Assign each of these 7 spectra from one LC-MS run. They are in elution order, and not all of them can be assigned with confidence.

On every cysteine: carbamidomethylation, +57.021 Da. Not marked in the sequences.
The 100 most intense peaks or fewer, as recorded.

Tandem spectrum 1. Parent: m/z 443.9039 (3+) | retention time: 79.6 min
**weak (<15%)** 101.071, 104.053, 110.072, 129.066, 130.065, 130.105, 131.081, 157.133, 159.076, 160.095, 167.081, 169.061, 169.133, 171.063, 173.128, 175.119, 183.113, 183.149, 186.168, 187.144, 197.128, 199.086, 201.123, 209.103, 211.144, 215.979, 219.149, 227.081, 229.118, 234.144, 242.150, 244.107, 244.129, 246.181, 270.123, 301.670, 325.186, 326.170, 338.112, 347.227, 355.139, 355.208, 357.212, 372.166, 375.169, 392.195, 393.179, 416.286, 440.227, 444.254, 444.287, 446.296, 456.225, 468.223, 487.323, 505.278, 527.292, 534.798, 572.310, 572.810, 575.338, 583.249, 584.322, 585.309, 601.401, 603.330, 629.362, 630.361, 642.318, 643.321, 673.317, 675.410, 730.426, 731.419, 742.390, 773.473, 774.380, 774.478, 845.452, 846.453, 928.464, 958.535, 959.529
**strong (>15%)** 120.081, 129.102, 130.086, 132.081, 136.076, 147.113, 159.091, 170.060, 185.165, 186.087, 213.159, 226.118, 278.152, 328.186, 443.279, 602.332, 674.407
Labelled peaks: none
Best hit: no peptide assigned

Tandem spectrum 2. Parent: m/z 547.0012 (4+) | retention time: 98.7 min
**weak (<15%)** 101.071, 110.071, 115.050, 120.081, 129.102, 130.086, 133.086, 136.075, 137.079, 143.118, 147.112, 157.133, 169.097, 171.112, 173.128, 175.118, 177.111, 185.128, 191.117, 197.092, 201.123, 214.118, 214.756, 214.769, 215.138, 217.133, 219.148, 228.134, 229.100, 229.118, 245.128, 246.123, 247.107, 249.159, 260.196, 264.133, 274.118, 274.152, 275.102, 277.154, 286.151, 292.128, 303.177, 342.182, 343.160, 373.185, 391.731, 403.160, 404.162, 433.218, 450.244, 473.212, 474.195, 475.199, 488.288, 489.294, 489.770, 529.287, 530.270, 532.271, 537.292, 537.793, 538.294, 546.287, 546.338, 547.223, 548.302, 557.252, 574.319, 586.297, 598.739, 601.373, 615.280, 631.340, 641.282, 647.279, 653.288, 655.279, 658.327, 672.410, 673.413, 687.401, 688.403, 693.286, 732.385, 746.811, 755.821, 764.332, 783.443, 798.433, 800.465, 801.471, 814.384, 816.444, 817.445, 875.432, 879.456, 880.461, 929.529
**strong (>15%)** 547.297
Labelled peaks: 175.12 = y1, 303.18 = y2, 450.24 = y3, 274.15 = y4^2, 693.29 = y11^2, 653.29 = y16^3, 115.05 = b2, 228.13 = b3, 343.16 = b4, 598.74 = b11^2, 655.28 = b12^2, 755.82 = b14^2, 286.15 = y2-NH3, 433.22 = y3-NH3, 529.29 = y4-H2O, 530.27 = y4-NH3, 658.33 = y5-NH3, 373.19 = y6-NH3^2, 746.81 = b14-H2O^2, 101.07 = immonium Q, 120.08 = immonium F
Best hit: GGLDLTKDDENINSQPFQR plus a calcium ion in place of two protons (+37.947 Da), site not determined
Reliability: strong, 90%
Alternative assignments: n/a

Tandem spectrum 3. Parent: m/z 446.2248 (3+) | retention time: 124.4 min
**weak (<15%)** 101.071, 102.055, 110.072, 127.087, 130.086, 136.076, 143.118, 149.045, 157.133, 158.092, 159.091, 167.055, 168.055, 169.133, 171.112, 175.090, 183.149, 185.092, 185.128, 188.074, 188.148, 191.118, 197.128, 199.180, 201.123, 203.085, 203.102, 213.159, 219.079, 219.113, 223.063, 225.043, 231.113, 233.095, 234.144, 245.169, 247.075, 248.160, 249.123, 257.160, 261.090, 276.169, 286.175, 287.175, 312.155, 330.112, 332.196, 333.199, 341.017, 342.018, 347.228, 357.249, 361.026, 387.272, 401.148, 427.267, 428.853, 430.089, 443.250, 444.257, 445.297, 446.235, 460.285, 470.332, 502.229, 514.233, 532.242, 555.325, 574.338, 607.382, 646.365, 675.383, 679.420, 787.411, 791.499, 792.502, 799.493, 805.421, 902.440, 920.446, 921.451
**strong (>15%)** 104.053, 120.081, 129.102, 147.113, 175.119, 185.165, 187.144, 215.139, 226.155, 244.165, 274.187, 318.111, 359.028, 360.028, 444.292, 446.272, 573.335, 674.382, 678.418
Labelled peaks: none
Best hit: unknown

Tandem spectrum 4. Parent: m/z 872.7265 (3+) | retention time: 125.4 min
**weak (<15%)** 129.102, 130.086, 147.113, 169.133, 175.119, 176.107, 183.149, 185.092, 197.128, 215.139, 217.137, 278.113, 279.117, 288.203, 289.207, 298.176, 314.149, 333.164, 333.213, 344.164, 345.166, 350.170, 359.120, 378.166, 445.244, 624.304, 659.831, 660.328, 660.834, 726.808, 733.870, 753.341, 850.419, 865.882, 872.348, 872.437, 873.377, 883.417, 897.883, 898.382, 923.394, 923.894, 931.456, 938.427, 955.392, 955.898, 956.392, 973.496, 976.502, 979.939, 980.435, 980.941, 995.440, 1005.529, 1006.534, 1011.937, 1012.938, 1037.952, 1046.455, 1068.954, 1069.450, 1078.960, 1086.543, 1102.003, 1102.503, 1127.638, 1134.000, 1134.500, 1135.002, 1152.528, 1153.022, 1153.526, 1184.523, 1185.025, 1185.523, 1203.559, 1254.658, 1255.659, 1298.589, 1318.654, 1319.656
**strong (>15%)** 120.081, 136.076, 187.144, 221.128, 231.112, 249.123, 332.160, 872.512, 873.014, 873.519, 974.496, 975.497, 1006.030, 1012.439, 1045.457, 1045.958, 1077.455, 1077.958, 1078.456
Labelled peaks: 147.11 = y1, 726.81 = y14^2, 897.88 = y17^2, 955.39 = y18^2, 1011.94 = y19^2, 1077.46 = y20^2, 1134.00 = y21^2, 1184.52 = y22^2, 249.12 = b2, 350.17 = b3, 129.10 = y1-H2O, 130.09 = y1-NH3, 231.11 = b2-H2O, 332.16 = b3-H2O, 445.24 = b4-H2O, 221.13 = a2, 359.12 = int(DNE), 120.08 = immonium F, 136.08 = immonium Y, 333.16 = b3-H2O iso1, 898.38 = y17^2 iso1, 955.90 = y18^2 iso1, 956.39 = y18^2 iso2, 1012.44 = y19^2 iso1, 1012.94 = y19^2 iso2, 1077.96 = y20^2 iso1, 1078.46 = y20^2 iso2, 1078.96 = y20^2 iso3, 1134.50 = y21^2 iso1, 1135.00 = y21^2 iso2, 1185.03 = y22^2 iso1, 1185.52 = y22^2 iso2
Best hit: FTTIMLDNEVYGNTGGQESGMSIK and an aluminium ion in place of three protons (+23.958 Da), position not fixed by the fragments
Reliability: weak, 40%
Alternative assignments: none of these [weak, 60%]

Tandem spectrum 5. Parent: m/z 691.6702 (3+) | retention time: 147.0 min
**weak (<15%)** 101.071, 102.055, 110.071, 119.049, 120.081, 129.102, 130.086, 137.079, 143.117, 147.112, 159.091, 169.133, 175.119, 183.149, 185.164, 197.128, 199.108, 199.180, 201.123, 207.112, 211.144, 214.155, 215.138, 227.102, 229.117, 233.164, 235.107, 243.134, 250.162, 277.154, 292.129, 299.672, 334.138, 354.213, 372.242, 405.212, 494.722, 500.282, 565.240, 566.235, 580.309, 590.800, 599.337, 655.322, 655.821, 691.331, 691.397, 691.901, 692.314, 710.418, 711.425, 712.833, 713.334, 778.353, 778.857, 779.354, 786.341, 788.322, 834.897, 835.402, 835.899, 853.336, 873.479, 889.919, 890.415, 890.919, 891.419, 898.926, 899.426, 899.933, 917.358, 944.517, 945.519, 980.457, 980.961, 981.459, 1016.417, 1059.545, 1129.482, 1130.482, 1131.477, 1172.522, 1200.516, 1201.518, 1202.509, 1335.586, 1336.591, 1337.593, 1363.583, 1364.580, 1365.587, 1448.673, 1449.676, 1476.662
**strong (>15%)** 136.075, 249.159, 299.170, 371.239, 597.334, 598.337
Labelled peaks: 175.12 = y1, 371.24 = y3, 500.28 = y4, 597.33 = y5, 299.17 = y5^2, 710.42 = y6, 873.48 = y7, 655.32 = y11^2, 898.93 = y15^2, 980.46 = y16^2, 277.15 = b2, 1200.52 = b10, 1363.58 = b11, 1476.66 = b12, 354.21 = y3-NH3, 580.31 = y5-NH3, 889.92 = y15-H2O^2, 890.42 = y15-NH3^2, 249.16 = a2, 1172.52 = a10, 1335.59 = a11, 1448.67 = a12, 169.13 = int(PV-CO), 183.15 = int(IP-CO), 197.13 = int(PV), 199.11 = int(PE-CO), 211.14 = int(IP), 215.14 = int(EL-CO), 227.10 = int(PE), 243.13 = int(EL), 102.06 = immonium E, 136.08 = immonium Y, 137.08 = immonium Y iso1, 250.16 = a2 iso1, 299.67 = y5^2 iso1, 372.24 = y3 iso1, 598.34 = y5 iso1, 599.34 = y5 iso2, 655.82 = y11^2 iso1, 711.43 = y6 iso1, 890.92 = y15-NH3^2 iso1, 891.42 = y15-NH3^2 iso2, 899.43 = y15^2 iso1, 899.93 = y15^2 iso2, 980.96 = y16^2 iso1, 981.46 = y16^2 iso2, 1201.52 = b10 iso1, 1336.59 = a11 iso1, 1337.59 = a11 iso2, 1364.58 = b11 iso1, 1365.59 = b11 iso2, 1449.68 = a12 iso1
Best hit: IYELMNAVDEYIPEPVR and a sodium ion in place of a proton (+21.982 Da), position not fixed by the fragments
Reliability: strong, 90%
Alternative assignments: n/a

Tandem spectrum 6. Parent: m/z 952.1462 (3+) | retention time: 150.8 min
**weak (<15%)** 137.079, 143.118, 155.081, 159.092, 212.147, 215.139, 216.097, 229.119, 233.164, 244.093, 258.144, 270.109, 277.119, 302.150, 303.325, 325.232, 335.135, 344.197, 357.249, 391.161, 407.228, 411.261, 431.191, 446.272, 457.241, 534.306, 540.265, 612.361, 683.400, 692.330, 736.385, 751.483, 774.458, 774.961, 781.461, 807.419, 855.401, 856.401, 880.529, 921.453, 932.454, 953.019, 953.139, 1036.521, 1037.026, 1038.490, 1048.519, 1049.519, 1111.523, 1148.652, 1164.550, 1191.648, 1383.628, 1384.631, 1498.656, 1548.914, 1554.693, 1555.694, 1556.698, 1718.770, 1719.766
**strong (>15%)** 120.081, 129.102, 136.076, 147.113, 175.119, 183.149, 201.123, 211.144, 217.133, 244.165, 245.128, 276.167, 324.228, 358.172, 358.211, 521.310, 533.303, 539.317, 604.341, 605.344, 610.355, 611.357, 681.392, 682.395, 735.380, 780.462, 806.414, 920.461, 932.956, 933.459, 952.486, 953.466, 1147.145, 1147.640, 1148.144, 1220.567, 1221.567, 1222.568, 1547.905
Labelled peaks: 175.12 = y1, 276.17 = y2, 446.27 = y4, 533.30 = y5, 604.34 = y6, 735.38 = y7, 806.41 = y8, 920.46 = y9, 1048.52 = y10, 1220.57 = y12, 1383.63 = y13, 1554.69 = y15, 211.14 = b2, 324.23 = b3, 411.26 = b4, 539.32 = b5, 610.36 = b6, 681.39 = b7, 780.46 = b8, 521.31 = b5-H2O, 183.15 = a2, 201.12 = int(IS), 215.14 = int(IT), 216.10 = int(SQ), 217.13 = int(PF-CO), 244.09 = int(DQ), 245.13 = int(PF), 258.14 = int(SGI), 335.14 = int(YGN), 344.20 = int(VPF), 358.17 = int(SQAA), 358.21 = int(PFI), 120.08 = immonium F, 136.08 = immonium Y, 137.08 = immonium Y iso1, 212.15 = b2 iso1, 325.23 = b3 iso1, 534.31 = y5 iso1, 605.34 = y6 iso1, 611.36 = b6 iso1, 612.36 = b6 iso2, 682.40 = b7 iso1, 683.40 = b7 iso2, 736.39 = y7 iso1, 781.46 = b8 iso1, 807.42 = y8 iso1, 1049.52 = y10 iso1, 1221.57 = y12 iso1, 1222.57 = y12 iso2, 1555.69 = y15 iso1, 1556.70 = y15 iso2
Best hit: [Delta:H(2)C(2)]-LAISQAAVPFIYGNYGDQNAMASGITR
Reliability: moderate, 80%
Alternative assignments: [Delta:H(2)C(2)]-LAISQAAVPFIYGNYGDQNAMASGLTR [very weak, 10%]

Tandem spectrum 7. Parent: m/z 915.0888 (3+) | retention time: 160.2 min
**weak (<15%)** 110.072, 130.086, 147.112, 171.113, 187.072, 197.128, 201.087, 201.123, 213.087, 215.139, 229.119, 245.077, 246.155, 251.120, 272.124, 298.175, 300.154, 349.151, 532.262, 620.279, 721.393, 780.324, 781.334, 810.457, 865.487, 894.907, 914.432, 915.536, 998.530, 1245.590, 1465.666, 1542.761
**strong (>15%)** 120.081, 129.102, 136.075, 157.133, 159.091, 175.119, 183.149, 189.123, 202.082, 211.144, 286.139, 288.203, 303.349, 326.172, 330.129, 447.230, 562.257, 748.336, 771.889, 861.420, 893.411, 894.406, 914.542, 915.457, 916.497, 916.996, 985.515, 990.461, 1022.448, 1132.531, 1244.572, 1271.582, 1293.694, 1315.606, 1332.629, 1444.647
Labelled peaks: 175.12 = y1, 246.16 = y2, 447.23 = y4, 562.26 = y5, 780.32 = y6, 893.41 = y7, 1022.45 = y8, 1132.53 = y18^2, 1271.58 = y20^2, 202.08 = b2, 349.15 = b3, 1465.67 = b12, 861.42 = b14^2, 110.07 = immonium H, 120.08 = immonium F, 136.08 = immonium Y, 159.09 = immonium W, 781.33 = y6 iso1
Best hit: SNFMSYLIHSVWQQEIW[Dioxidation]DSNAR
Reliability: very weak, 35%
Alternative assignments: SNFMSYLIHSVW[Dioxidation]QQEIWDSNAR [very weak, 35%]; none of these [very weak, 30%]

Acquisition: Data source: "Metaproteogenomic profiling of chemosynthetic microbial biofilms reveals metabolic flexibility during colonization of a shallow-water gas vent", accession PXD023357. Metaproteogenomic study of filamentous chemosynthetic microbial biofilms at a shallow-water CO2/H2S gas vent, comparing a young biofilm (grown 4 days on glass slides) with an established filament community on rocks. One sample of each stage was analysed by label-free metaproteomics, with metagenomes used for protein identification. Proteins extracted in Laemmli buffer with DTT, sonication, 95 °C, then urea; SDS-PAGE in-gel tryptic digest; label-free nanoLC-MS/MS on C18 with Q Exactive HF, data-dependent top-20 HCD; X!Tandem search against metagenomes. Sample details: organism: microbial mat metagenome (Epsilon- and Gammaproteobacteria); material: filamentous microbial biofilm; setting: shallow-water marine gas vent, about 3 m depth; extract: total protein, Laemmli buffer and urea, in-gel trypsin digest; method: label-free nanoLC-MS/MS, C18, Q Exactive HF, data-dependent acquisition. Peptides were generated by digestion with trypsin.